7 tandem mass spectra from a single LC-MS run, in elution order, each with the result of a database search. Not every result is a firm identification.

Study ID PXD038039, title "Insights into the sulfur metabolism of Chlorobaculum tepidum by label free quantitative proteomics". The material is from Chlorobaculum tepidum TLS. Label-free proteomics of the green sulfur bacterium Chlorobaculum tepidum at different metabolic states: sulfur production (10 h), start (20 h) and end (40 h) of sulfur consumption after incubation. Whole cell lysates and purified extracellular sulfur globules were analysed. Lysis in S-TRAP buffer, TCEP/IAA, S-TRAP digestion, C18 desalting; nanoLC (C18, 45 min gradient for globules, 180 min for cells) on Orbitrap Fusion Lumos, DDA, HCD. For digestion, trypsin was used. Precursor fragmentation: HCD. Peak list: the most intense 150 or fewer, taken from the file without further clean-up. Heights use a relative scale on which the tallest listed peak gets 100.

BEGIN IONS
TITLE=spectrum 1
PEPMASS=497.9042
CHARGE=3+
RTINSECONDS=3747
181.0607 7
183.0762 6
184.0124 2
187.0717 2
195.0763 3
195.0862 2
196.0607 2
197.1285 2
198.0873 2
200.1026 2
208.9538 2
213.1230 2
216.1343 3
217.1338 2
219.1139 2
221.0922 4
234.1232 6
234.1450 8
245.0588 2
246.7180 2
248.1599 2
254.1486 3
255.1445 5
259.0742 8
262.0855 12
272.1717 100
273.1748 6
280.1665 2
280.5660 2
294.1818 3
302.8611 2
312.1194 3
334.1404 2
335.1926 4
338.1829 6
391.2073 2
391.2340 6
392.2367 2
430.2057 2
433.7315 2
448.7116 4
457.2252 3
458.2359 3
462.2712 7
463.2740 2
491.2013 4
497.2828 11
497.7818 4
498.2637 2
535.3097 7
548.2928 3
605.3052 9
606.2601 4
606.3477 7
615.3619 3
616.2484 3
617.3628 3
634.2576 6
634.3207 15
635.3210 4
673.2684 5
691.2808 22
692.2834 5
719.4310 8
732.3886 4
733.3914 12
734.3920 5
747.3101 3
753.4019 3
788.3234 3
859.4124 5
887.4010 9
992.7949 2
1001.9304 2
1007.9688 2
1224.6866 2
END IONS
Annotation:
y2+ +PR: 272.1717
y4+ +AD: 458.2359
y5+ +F: 605.3052
b2+ +[Glu->pyro-Glu]-EA: 183.0762
b3+ +E: 312.1194
b6+ +GQH: 634.2576
b7+ +G: 691.2808
b9+ +PV: 887.4010
y2-NH3+: 255.1445
b6-H2O+: 616.2484
b7-H2O+: 673.2684
a6+: 606.2601
internal-EG: 187.0717
internal-HG: 195.0862
internal-PV: 197.1285
internal-FA: 219.1139
internal-GPV: 254.1486
internal-FAD: 334.1404
internal-HGPV: 391.2073
y2+ isotope: 273.1748
b7+ isotope: 692.2834
Possible peptides:
  [Glu->pyro-Glu]-EAEGQHGPVFADPR | 0.70

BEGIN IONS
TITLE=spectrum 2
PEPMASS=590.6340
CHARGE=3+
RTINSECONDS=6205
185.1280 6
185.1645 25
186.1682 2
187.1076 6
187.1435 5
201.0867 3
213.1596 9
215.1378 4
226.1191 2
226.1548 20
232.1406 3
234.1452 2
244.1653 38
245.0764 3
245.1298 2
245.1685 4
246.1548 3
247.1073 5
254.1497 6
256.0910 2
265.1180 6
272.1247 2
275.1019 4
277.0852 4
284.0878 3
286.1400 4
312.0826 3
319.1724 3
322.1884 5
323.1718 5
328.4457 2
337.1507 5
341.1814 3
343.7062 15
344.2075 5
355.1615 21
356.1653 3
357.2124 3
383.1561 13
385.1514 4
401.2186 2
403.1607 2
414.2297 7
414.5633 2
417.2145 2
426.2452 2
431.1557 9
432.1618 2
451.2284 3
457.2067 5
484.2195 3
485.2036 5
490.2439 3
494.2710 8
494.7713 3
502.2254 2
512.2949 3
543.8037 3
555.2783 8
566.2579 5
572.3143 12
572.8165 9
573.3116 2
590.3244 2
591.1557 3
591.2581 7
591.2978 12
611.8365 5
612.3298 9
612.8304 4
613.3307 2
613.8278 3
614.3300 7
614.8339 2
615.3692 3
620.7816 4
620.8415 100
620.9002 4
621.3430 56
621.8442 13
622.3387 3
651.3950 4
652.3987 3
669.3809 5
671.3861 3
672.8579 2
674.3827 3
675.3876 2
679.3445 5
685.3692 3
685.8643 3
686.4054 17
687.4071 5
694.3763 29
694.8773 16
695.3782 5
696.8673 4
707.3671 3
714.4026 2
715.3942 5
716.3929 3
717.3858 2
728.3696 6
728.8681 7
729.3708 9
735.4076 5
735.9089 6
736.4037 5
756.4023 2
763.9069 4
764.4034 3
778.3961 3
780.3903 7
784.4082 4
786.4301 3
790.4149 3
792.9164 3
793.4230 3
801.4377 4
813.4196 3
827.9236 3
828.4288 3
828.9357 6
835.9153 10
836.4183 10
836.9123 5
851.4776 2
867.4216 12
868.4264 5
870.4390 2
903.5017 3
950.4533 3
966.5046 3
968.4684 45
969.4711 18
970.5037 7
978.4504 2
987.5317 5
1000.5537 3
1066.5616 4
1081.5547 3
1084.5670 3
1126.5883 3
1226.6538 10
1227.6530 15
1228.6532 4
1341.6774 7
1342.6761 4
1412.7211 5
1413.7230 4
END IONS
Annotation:
y6+: 615.3692
y7+ +A: 686.4054
y7++: 343.7062
y8+ +D: 801.4377
y8++: 401.2186
y10+ +SV: 987.5317
y10++: 494.2710
y11++ +V: 543.8037
y12++ +G: 572.3143
y13++ +P: 620.8415
y14++ +F: 694.3763
y16++ +GE[Dehydrated]: 778.3961
y17++ +D: 835.9153
b3+ +VDG: 272.1247
b4+ +E[Dehydrated]: 383.1561
y7-NH3+: 669.3809
y8-NH3+: 784.4082
y10-NH3+: 970.5037
y12-NH3+: 1126.5883
y13-H2O++: 611.8365
y13-NH3++: 612.3298
y14-H2O++: 685.3692
a2+: 187.1076
a4+: 355.1615
internal-PGV: 254.1497
internal-DGE[Dehydrated]: 284.0878
internal-VDA: 286.1400
internal-PGVS: 341.1814
internal-DGE[Dehydrated]F: 431.1557
internal-PGVSVD: 555.2783
y7++ isotope: 344.2075
a4+ isotope: 356.1653
internal-DGE[Dehydrated]F isotope: 432.1618
y10++ isotope: 494.7713
y12++ isotope: 572.8165
y13-NH3++ isotope: 612.8304
y13-NH3++ 2nd isotope: 613.3307
y13-NH3++ 3rd isotope: 613.8278
y13++ isotope: 621.3430
y13++ 2nd isotope: 621.8442
y7+ isotope: 687.4071
y14++ isotope: 694.8773
y14++ 2nd isotope: 695.3782
y17++ isotope: 836.4183
y17++ 2nd isotope: 836.9123
Possible peptides:
  VDGE[Dehydrated]FPGVSVDAGGGLRR | 0.60
  VD[Dehydrated]GEFPGVSVDAGGGLRR | 0.25

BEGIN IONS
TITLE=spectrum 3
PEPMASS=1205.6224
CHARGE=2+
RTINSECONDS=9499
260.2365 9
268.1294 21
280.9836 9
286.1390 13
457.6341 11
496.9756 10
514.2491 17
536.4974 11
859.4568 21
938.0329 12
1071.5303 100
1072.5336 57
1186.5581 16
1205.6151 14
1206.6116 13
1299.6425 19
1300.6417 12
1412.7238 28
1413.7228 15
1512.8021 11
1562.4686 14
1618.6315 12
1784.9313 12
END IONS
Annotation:
y7+: 859.4568
y9+ +PD: 1071.5303
y10+ +D: 1186.5581
y11+ +I: 1299.6425
y12+ +L: 1412.7238
b3+ +PST: 286.1390
b5+ +VE: 514.2491
b3-H2O+: 268.1294
precursor++: 1205.6151
y9+ isotope: 1072.5336
y11+ isotope: 1300.6417
y12+ isotope: 1413.7228
Possible peptides:
  PSTVELGTNVLIDPDEAEILER | 0.90
Precursor error: +1.1 ppm

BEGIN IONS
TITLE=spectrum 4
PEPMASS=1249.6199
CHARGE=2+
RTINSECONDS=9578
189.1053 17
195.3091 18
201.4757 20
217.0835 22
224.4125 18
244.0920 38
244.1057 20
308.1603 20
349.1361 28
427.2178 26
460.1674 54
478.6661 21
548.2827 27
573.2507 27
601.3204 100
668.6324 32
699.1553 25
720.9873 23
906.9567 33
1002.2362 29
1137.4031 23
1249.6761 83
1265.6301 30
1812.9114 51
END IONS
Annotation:
y5+: 601.3204
y11+: 1265.6301
y16+: 1812.9114
y16++: 906.9567
b2+ +DT: 217.0835
b4+ +DQ: 460.1674
b5+ +I: 573.2507
internal-DQ: 244.0920
internal-PAEHL: 548.2827
Possible peptides:
  DTDQIIPAEHLVYSLSDPEEVK | 0.90
Precursor error: +1.1 ppm
Termini: one end was not made by the enzyme

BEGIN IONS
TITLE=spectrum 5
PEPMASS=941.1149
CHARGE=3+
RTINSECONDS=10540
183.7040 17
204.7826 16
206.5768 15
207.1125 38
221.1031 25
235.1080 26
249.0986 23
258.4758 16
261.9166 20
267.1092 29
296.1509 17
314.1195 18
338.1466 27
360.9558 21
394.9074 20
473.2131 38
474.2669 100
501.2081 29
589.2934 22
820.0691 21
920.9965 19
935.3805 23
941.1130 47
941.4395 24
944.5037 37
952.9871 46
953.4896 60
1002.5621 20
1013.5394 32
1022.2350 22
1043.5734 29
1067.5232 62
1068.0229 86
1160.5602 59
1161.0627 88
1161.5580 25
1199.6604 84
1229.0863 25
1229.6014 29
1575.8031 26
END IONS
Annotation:
y4+: 474.2669
y5+ +D: 589.2934
y8+ +ELL: 944.5037
y9+ +V: 1043.5734
y11+ +GV: 1199.6604
y17++: 952.9871
y19++ +ND: 1067.5232
y20++ +W: 1160.5602
y21++ +H: 1229.0863
b2+ +YA: 235.1080
b4+ +EH: 501.2081
a2+: 207.1125
a4+: 473.2131
internal-EH-H2O: 249.0986
internal-EH: 267.1092
internal-AEH: 338.1466
y17++ isotope: 953.4896
y19++ isotope: 1068.0229
y20++ isotope: 1161.0627
y20++ 2nd isotope: 1161.5580
Possible peptides:
  YAEHWNDSSRPYDGVVELLDAIDR picked at isotope +1 | 0.90

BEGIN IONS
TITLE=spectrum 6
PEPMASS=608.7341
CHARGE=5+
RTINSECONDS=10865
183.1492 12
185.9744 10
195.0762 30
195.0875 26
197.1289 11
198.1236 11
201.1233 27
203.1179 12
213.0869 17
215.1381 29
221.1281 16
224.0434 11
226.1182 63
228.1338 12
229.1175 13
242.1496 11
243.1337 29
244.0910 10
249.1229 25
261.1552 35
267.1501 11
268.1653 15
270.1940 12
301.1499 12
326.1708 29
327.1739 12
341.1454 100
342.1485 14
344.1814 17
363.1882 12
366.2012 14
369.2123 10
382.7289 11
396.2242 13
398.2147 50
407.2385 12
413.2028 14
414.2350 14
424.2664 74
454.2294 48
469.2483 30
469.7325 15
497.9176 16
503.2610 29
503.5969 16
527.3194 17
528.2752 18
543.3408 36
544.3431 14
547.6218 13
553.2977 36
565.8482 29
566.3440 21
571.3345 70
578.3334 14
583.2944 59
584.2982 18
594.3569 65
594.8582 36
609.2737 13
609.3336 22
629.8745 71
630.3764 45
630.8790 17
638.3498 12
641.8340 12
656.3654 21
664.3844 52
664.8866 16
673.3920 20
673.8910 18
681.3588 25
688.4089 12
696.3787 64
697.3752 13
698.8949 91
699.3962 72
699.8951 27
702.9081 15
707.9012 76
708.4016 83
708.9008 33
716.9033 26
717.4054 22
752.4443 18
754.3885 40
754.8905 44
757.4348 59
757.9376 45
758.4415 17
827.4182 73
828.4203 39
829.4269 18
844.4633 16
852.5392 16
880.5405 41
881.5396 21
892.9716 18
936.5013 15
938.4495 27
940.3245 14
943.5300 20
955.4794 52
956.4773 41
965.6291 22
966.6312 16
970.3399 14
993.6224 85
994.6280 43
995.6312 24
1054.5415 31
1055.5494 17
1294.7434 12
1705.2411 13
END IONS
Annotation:
y3+ +GGK: 261.1552
y4+ +H: 398.2147
y5+ +A: 469.2483
y6+ +N: 583.2944
y7+ +I: 696.3787
y8+ +M: 827.4182
y9+ +Q: 955.4794
y10+ +V: 1054.5415
y12++ +DL: 641.8340
y14++ +PQ: 754.3885
y14+++: 503.2610
b2+ +RI: 270.1940
b4+ +PG: 424.2664
b5+ +F: 571.3345
b8+ +PIV: 880.5405
b9+ +L: 993.6224
b10++ +H: 565.8482
b11++ +G: 594.3569
b12++ +A: 629.8745
b13++ +S: 673.3920
b14++ +S: 716.9033
b18++: 936.5013
y9-NH3+: 938.4495
y9-NH3++: 469.7325
b4-NH3+: 407.2385
b7-NH3++: 382.7289
b13-H2O++: 664.3844
b14-H2O++: 707.9012
b14-NH3++: 708.4016
b15-H2O++: 757.4348
a5+: 543.3408
a8+: 852.5392
a9+: 965.6291
internal-HG: 195.0875
internal-VP: 197.1289
internal-PQ-CO: 198.1236
internal-DL-CO: 201.1233
internal-PQ: 226.1182
internal-VQ: 228.1338
internal-DL: 229.1175
internal-QD: 244.0910
internal-IPG: 268.1653
internal-PQD: 341.1454
internal-PQDL: 454.2294
internal-PQDLV: 553.2977
internal-PQDLVQ: 681.3588
internal-PQD isotope: 342.1485
y14+++ isotope: 503.5969
a5+ isotope: 544.3431
y6+ isotope: 584.2982
b11++ isotope: 594.8582
b12++ isotope: 630.3764
b12++ 2nd isotope: 630.8790
b13-H2O++ isotope: 664.8866
b13++ isotope: 673.8910
b14-NH3++ isotope: 708.9008
b14++ isotope: 717.4054
y14++ isotope: 754.8905
b15-H2O++ isotope: 757.9376
b15-H2O++ 2nd isotope: 758.4415
y8+ isotope: 828.4203
y8+ 2nd isotope: 829.4269
b8+ isotope: 881.5396
y9+ isotope: 956.4773
a9+ isotope: 966.6312
b9+ isotope: 994.6280
b9+ 2nd isotope: 995.6312
y10+ isotope: 1055.5494
Possible peptides:
  RIPGFPIVLHGASSVPQDLVQMINAHGGK picked at isotope +1 | 0.99

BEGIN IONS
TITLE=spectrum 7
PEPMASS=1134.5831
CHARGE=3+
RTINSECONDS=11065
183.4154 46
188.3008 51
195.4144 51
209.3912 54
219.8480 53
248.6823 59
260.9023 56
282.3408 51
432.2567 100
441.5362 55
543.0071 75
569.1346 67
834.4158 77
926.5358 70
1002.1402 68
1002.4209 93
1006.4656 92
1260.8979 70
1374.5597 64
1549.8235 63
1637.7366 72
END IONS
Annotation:
y4+: 432.2567
y8+: 834.4158
y10+ +GD: 1006.4656
y15+: 1637.7366
Possible peptides:
  ANPVLLEPIM[Oxidation]KVEVITPEEYLGDVMGDLSGR picked at isotope +1 | 0.55